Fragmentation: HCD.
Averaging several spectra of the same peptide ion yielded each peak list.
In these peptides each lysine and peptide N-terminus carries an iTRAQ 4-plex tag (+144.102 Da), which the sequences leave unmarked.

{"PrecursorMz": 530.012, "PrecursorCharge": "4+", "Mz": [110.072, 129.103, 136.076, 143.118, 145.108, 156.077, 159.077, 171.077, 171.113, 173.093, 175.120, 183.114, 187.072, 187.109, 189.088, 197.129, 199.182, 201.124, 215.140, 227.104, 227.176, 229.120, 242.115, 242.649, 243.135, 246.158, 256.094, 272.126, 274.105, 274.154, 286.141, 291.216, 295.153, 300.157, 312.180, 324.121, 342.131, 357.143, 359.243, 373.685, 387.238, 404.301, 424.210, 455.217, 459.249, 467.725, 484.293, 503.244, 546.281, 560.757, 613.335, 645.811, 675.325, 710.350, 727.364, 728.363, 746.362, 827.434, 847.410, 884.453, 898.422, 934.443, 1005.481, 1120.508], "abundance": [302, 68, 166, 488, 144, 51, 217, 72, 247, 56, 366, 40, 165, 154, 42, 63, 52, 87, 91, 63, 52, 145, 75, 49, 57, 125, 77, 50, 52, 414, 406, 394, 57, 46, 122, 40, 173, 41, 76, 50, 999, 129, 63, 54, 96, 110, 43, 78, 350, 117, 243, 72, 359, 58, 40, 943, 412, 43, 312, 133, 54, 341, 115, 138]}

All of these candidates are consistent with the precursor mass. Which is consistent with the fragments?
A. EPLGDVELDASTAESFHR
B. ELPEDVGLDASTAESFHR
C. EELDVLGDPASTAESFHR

Answer: B

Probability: 0.99
What each peak is:
175.120,y1
312.180,y2
459.249,y3
546.281,y4
675.325,y5
746.362,y6
373.685,y6^2
847.410,y7
424.210,y7^2
934.443,y8
467.725,y8^2
1005.481,y9
503.244,y9^2
1120.508,y10
560.757,y10^2
645.811,y12^2
274.154,b1
387.238,b2
484.293,b3
613.335,b4
728.363,b5
827.434,b6
884.453,b7
295.153,y2-17
710.350,b5-18
246.158,a1
359.243,a2
143.118,int GL-28
159.077,int AS
171.077,int ST-18
171.113,int GL
173.093,int TA
187.072,int DA
189.088,int ST
201.124,int LD-28
227.104,int PE
229.120,int LD
256.094,int DAS-18
272.126,int DVG
274.105,int DAS
286.141,int GLD
300.157,int LDA
324.121,int PED-18
342.131,int PED
455.217,int LPED
110.072,imm. H
145.108,intact tag